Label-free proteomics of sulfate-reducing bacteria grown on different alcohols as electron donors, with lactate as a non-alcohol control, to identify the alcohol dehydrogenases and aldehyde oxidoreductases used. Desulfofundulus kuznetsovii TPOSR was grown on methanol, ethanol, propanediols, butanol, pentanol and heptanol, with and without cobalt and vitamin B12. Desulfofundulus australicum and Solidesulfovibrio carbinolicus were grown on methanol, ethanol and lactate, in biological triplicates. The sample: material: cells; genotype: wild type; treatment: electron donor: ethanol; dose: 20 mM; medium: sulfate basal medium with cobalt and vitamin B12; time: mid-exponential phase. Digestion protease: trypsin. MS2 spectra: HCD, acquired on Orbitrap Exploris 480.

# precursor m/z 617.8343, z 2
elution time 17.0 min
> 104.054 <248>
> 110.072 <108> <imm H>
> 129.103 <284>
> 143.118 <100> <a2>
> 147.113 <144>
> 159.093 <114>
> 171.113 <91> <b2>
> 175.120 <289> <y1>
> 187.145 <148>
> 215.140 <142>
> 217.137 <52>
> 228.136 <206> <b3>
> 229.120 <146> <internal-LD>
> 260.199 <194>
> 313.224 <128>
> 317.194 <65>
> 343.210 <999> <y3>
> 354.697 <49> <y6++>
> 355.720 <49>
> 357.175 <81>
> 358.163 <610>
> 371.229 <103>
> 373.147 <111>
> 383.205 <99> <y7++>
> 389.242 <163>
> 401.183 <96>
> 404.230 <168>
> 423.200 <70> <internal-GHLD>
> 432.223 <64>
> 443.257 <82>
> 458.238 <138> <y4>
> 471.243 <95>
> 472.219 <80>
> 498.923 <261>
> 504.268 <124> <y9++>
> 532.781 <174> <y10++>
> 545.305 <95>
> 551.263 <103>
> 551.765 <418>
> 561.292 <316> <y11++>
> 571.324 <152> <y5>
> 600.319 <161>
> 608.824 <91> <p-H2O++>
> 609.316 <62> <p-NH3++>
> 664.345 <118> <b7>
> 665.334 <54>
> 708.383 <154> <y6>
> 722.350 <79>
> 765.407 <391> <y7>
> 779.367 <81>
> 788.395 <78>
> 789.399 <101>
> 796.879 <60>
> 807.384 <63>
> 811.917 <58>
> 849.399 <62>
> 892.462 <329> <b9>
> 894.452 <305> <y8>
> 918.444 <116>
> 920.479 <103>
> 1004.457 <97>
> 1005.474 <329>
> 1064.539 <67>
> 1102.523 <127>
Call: LGGLEGHLDPAR 0.99
PTMs: none
Elemental formula: C53H87N17O17
Theoretical neutral mass: 1233.6466 Da
Backbone bonds with an ion: 10 of 11
Observed mass: 1233.654 Da
Order taken from the database: P10-A11
Apparently also in the isolation window: MPSENELDAAR (2+, m/z 616.79): y3 at 317.19, y4 at 432.22, y5 at 545.31, y7 at 788.40